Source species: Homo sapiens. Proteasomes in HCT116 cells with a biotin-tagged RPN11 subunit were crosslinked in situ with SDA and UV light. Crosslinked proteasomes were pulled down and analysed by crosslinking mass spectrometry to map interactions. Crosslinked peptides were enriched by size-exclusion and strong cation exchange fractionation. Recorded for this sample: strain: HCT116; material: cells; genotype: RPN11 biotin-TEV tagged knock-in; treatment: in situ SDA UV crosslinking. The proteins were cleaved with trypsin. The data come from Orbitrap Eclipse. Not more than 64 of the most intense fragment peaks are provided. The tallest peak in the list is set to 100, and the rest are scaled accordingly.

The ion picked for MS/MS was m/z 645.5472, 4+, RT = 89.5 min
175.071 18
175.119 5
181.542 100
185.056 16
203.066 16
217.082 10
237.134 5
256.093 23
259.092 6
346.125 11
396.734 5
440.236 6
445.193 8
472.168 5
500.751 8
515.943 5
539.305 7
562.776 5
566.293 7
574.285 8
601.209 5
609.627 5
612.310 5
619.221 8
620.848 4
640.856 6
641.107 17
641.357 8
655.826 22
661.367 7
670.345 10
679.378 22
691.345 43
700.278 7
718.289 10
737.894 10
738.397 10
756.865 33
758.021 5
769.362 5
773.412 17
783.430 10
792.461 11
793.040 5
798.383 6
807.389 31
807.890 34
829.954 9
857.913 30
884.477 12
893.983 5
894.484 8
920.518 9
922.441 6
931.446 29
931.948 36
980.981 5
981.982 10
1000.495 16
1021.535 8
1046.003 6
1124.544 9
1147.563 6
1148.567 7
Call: DSASEEVFTTMASVCHTLMVQHR
Chance of being right: 99%
Formula: C107H171N31O37S3 | Calculated monoisotopic mass: 2578.1614 Da | Precursor mass error: -0.7 ppm | Explained intensity: 60% | Backbone bonds with an ion: 18 of 22 | Precursor neutral mass: 2578.160 Da | Residues the ladder does not order: D1-S2, S4-E6, Q21-H22
What each peak is:
175.071 18 a2
175.119 5 y1
181.542 100 ?
185.056 16 b2-H2O
203.066 16 b2
217.082 10 int SE
237.134 5 ?
256.093 23 b3-H2O
259.092 6 int EE
346.125 11 int SEE
396.734 5 ?
440.236 6 y3
445.193 8 int SEEV
472.168 5 b5-H2O
500.751 8 ?
515.943 5 ?
539.305 7 y4
562.776 5 y9++
566.293 7 ?
574.285 8 ?
601.209 5 b6-H2O
609.627 5 ?
612.310 5 y10++
619.221 8 b6
620.848 4 ?
640.856 6 ?
641.107 17 ?
641.357 8 ?
655.826 22 y11++
661.367 7 ?
670.345 10 y5
679.378 22 ?
691.345 43 y12++
700.278 7 b7-H2O
718.289 10 b7
737.894 10 ?
738.397 10 ?
756.865 33 y13++
758.021 5 ?
769.362 5 y20+++
773.412 17 ?
783.430 10 y6
792.461 11 ?
793.040 5 y21+++
798.383 6 y14-H2O++
807.389 31 y14++
807.890 34 y14++ M+1
829.954 9 ?
857.913 30 y15++
884.477 12 y7
893.983 5 ?
894.484 8 ?
920.518 9 ?
922.441 6 y16-H2O++
931.446 29 y16++
931.948 36 y16++ M+1
980.981 5 y17++
981.982 10 ?
1000.495 16 ?
1021.535 8 y8
1046.003 6 ?
1124.544 9 y9
1147.563 6 ?
1148.567 7 ?